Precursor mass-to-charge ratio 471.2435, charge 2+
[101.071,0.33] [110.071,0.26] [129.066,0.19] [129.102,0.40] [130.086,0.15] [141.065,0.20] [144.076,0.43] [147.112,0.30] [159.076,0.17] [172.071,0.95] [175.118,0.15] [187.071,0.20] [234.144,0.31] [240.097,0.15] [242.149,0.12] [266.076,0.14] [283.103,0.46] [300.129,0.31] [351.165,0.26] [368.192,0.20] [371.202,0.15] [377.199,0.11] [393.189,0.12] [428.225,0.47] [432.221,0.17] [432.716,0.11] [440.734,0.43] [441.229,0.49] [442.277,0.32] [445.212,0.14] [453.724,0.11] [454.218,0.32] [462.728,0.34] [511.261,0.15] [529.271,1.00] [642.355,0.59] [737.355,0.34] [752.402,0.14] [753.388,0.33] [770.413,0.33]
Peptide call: (+43.01)-QQLTGHSK (99%)
Mods: carbamylation on the N-terminus
Chemical formula: C38H64N14O14
Theoretical neutral mass: 940.4726 Da
Intensity explained: 68%
Bond coverage: 7 of 7
Organism: Homo sapiens
Identified fragments: imm. Q (101.071), imm. H (110.071), y1-H2O (129.102), y1-NH3 (130.086), internal TG-H2O (141.065), a1 (144.076), y1 (147.112), internal TG (159.076), b1 (172.071), y2 (234.144), internal QL (242.149), b2-NH3 (283.103), b2 (300.129), y3 (371.202), y7-NH3++ (377.199), y4 (428.225), p-NH3++ (462.728), y5-H2O (511.261), y5 (529.271), y6 (642.355), y7-H2O (752.402), y7-NH3 (753.388), y7 (770.413)

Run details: The sample material stems from Homo sapiens. Sample details: material: cell line; strain: 59M. The protease here was trypsin. These are HCD spectra.